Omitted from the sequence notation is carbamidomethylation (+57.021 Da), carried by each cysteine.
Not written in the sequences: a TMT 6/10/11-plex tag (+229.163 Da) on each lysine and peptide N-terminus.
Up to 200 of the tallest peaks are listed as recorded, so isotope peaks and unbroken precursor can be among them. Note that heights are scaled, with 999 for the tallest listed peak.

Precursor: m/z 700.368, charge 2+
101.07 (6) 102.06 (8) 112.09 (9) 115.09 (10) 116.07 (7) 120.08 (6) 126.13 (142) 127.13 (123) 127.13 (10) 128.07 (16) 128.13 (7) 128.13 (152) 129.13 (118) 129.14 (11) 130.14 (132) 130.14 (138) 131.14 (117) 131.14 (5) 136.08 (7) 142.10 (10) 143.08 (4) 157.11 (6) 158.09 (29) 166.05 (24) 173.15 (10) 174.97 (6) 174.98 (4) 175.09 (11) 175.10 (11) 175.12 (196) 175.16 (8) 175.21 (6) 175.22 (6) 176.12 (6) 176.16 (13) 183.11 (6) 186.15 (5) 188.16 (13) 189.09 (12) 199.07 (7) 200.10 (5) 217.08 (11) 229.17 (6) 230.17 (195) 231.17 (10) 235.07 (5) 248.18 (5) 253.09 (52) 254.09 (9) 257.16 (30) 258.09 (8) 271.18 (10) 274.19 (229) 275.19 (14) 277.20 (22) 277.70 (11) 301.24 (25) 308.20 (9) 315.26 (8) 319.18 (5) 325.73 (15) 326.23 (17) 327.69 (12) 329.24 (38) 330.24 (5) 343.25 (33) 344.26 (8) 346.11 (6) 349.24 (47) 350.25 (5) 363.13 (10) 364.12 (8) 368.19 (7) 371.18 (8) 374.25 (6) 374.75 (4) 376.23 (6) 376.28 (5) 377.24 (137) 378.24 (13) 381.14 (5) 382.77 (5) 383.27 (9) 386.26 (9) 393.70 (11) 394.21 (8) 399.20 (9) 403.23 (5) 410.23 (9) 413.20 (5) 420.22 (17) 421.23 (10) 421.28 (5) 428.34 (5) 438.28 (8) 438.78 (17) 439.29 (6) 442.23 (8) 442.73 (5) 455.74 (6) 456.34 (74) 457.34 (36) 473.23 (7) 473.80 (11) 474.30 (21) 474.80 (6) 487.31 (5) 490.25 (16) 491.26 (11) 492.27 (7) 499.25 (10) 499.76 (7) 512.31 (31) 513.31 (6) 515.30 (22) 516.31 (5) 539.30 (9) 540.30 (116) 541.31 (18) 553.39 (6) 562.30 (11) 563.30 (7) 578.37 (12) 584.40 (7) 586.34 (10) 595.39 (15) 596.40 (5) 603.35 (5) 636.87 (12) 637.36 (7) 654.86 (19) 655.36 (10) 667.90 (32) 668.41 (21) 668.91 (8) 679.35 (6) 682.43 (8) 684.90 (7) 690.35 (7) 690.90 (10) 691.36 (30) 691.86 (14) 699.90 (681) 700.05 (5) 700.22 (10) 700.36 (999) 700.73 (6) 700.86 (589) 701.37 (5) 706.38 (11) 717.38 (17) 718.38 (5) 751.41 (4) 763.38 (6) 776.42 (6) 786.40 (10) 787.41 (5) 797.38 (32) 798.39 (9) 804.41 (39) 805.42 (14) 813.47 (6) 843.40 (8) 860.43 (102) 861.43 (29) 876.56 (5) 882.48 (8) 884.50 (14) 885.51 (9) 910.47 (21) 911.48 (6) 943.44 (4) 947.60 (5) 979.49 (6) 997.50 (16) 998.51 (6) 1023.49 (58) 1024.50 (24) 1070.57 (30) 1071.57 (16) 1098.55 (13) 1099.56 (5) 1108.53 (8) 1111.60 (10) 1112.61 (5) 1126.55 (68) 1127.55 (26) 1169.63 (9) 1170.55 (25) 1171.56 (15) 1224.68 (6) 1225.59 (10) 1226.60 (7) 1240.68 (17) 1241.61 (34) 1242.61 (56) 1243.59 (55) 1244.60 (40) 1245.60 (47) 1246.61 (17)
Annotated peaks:
175.12	y1
274.19	y2
403.23	y3
603.35	y5
763.38	y6
860.43	y7
1023.49	y8
377.24	b1
540.30	b2
797.38	b4
910.47	b5
997.50	b6
1126.55	b7
157.11	y1-H2O
158.09	y1-NH3
257.16	y2-NH3
473.23	y4-NH3
843.40	y7-NH3
979.49	b6-H2O
1108.53	b7-H2O
349.24	a1
512.31	a2
882.48	a5
1098.55	a7
691.36	parent-H2O++
189.09	SE-CO internal
199.07	SE-H2O internal
217.08	SE internal
258.09	PC internal
371.18	PCI internal
102.06	Imm-E
112.09	Imm-R-NH3
120.08	Imm-F
136.08	Imm-Y
230.17	cleaved tag
126.13	reporter ion
127.13	reporter ion
127.13	reporter ion
128.13	reporter ion
128.13	reporter ion
129.13	reporter ion
129.14	reporter ion
130.14	reporter ion
130.14	reporter ion
131.14	reporter ion
131.14	reporter ion
231.17	cleaved tag isotope
275.19	y2 isotope
350.25	a1 isotope
378.24	b1 isotope
513.31	a2 isotope
541.31	b2 isotope
691.86	parent-H2O++ isotope
798.39	b4 isotope
861.43	y7 isotope
911.48	b5 isotope
998.51	b6 isotope
1024.50	y8 isotope
1099.56	a7 isotope
1127.55	b7 isotope
Peptide matches:
1. FYPCISEVR (confidence 99%)
Molecular formula: C61[13C]4H99N14[15N]O17S; Theoretical neutral mass: 1398.7169 Da; Bond coverage: 8 of 8; Precursor neutral mass: 1398.721 Da; Order not fixed by the main ion series: none
Probably co-isolated: VGEAMSPPLIR [z=2] - b2 386.26, b3 515.30, b4 586.34, y5 595.39, y6 682.43, b5 717.38, b6 804.41, y7 813.47, y8 884.50, y10 1070.57, b9 1111.60, b10 1224.68

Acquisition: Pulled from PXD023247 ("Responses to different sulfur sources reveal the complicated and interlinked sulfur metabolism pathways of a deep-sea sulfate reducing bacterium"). The sample analysed here came from Oceanidesulfovibrio marinus. Experimental condition: run type: fraction series; strain: CS1; material: cells. The enzyme used for digestion was trypsin. Fragmentation: HCD; instrument: Q Exactive Plus.